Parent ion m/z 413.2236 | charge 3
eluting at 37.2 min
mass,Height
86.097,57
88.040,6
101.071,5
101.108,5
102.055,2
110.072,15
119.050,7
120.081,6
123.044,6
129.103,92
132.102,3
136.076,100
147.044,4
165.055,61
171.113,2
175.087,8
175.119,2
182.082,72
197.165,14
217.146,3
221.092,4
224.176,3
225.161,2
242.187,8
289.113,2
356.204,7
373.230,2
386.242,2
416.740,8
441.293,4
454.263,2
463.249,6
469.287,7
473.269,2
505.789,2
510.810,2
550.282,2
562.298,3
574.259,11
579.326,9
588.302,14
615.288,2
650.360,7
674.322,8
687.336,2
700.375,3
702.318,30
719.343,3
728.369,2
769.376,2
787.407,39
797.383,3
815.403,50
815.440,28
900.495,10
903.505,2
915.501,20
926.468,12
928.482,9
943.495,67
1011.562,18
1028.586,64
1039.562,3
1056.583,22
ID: KISGSDARQLY [99%]
Formula: C53H88N16O18
Calculated monoisotopic mass: 1236.6463 Da
Error: +2.2 ppm
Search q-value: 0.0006
Protein: Ribosomal protein S6 kinase alpha-3 (RPS6KA3, P51812)
Residues: 87-97
Precursor neutral mass: 1236.649 Da
Identified fragments:
182.082: y(1)
579.326: y(4)
650.360: y(5)
242.187: b(2)
386.242: b(4)
473.269: b(5)
588.302: b(6)
815.440: b(8)
943.495: b(9)
1056.583: b(10)
562.298: y(4)-NH3
224.176: b(2)-H2O
225.161: b(2)-NH3
926.468: b(9)-NH3
463.249: b(9)-H2O(2+)
1039.562: b(10)-NH3
101.108: a(1)
915.501: a(9)
1028.586: a(10)
356.204: internal ARQ
469.287: internal ARQL
86.097: imm L/I
88.040: imm D
101.071: imm Q
136.076: imm Y

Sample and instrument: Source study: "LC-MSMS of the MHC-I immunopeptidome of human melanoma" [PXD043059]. The analysed material came from Homo sapiens. Proteolytic digestion was not part of the sample preparation. The instrument was orbitrap.